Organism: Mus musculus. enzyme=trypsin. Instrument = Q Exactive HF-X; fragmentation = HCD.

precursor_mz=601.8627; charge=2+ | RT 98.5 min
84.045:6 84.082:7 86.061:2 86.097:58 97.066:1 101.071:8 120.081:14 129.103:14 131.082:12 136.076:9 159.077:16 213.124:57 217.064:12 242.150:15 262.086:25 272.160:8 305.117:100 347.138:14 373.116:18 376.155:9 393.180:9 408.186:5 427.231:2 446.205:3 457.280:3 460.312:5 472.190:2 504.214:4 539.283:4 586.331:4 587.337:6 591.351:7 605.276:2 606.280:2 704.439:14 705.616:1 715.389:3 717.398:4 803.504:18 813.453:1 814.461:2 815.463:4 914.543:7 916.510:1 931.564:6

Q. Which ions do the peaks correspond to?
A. 460.312: y4, 591.351: y5 +M, 704.439: y6 +L, 803.504: y7 +V, 931.564: y8 +Q, 159.077: b2 +SA, 272.160: b3 +L, 129.103: y1-H2O, 914.543: y8-NH3, 457.280: y8-H2O^2, 131.082: a2, 84.045: imm(Q-NH3), 84.082: imm(K-NH3), 86.097: imm(L/I), 101.071: imm(Q)

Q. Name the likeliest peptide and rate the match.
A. SALQVLMSILK 0.99

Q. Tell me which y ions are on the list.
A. y4, y5, y6, y7 and y8.

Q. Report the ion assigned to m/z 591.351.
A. The m/z 591.351 peak is y5, meaning the last 5 residues (MSILK), charge 1+.

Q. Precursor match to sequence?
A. The error is +0.3 ppm, given a calculated m/z of 601.8625.